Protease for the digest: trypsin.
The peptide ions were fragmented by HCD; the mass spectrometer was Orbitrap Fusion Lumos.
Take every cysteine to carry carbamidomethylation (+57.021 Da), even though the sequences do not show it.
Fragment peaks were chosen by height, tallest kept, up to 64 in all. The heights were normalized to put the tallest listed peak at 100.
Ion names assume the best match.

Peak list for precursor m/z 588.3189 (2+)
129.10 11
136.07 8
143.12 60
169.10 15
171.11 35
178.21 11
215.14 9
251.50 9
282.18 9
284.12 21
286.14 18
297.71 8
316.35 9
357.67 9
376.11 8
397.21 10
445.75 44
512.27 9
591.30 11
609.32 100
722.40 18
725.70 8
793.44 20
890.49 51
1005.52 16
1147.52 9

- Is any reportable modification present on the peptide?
  No, none to report.

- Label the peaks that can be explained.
  y4: 512.27
y5: 609.32
y6: 722.40
y7: 793.44
y8: 890.49
y8^2: 445.75
y9: 1005.52
b2: 171.11
b3: 286.14
y1-H2O: 129.10
y5-H2O: 591.30
a2: 143.12
internal PA: 169.10
internal PAI: 282.18
internal DPA: 284.12
internal DPAI: 397.21
immonium Y: 136.07

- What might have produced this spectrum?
  AVDPAIPTYTK 99%

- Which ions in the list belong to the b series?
  b2 and b3.

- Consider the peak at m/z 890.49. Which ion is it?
  The peak at m/z 890.49 comes from y8, that is, the last 8 residues (PAIPTYTK), charge 1+.

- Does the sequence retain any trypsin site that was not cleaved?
  No, none.

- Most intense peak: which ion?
  m/z 609.32 is labelled y5, which refers to the last 5 residues (PTYTK), charge 1+.